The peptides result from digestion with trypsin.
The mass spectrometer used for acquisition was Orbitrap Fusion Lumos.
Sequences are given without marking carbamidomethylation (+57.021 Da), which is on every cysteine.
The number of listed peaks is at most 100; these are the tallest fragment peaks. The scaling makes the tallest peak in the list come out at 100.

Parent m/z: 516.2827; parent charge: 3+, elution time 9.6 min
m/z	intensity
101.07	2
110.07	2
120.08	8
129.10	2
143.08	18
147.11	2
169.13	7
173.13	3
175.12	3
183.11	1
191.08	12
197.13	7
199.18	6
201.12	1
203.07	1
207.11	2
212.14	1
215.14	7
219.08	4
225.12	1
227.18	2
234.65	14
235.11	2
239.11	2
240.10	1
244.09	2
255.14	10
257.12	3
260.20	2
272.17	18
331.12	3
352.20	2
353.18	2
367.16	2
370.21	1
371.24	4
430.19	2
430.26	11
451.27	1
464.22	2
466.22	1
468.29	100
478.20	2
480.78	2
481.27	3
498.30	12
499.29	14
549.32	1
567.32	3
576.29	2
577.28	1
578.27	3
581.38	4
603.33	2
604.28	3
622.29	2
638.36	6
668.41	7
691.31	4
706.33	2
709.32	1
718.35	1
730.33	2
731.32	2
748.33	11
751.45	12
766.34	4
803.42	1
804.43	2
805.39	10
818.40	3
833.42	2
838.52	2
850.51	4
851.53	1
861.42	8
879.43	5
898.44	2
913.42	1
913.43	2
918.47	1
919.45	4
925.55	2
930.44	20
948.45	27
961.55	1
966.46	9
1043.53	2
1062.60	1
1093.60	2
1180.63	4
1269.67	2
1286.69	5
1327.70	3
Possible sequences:
1) ELQNHSGLSIPVPR, 99%
Mass error: -0.0 ppm
Cleavages seen: 10 of 13
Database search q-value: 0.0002
Residues whose order the peaks leave open: E1-N4
Fragment ions: 101.07 immonium Q; 110.07 immonium H; 169.13 int PV-CO; 173.13 int LS-CO; 175.12 y1; 183.11 int LS-H2O; 197.13 int PV; 201.12 int LS; 215.14 a2; 225.12 b2-H2O; 234.65 y4++; 255.14 y2-NH3; 272.17 y2; 353.18 b3-H2O; 371.24 y3; 451.27 y4-NH3; 468.29 y4; 581.38 y5; 604.28 b5-H2O; 622.29 b5; 668.41 y6; 691.31 b6-H2O; 709.32 b6; 748.33 b7-H2O; 766.34 b7; 838.52 y8; 861.42 b8-H2O; 879.43 b8; 925.55 y9; 948.45 b9-H2O; 966.46 b9; 1062.60 y10; 1286.69 y12-H2O